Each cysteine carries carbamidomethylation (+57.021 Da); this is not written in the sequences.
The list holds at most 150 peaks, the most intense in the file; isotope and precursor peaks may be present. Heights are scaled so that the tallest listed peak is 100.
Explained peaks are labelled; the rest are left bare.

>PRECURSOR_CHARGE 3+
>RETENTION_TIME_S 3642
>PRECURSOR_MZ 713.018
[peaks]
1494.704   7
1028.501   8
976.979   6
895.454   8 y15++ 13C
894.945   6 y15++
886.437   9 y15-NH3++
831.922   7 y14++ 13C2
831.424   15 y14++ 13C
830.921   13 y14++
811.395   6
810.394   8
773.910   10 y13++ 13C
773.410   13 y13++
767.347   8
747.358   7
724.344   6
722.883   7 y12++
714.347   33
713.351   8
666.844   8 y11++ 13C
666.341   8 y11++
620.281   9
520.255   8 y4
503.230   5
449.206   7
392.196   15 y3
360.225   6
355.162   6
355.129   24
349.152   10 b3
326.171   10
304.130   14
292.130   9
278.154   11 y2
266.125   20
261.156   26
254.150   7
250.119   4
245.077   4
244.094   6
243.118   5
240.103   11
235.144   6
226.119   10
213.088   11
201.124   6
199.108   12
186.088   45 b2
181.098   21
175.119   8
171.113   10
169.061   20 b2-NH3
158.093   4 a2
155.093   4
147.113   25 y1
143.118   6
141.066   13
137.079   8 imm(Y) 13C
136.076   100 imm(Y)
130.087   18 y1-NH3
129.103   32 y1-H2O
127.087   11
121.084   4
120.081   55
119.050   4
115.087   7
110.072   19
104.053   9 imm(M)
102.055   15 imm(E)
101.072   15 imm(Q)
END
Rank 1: ANYQDTIGRLQDEIQNMK
How sure: near certain, 99%
PTMs: none
Elemental formula: C89H145N27O32S
Calculated monoisotopic mass: 2136.0270 Da
Bonds covered: 10 of 17
Observed mass: 2136.032 Da

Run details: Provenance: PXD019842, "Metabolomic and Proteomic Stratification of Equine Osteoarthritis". Species of origin: Equus caballus. The sample: material: synovial fluid; extract: ProteoMiner depleted. Proteolytic enzyme: trypsin. Note that the instrument was Q Exactive.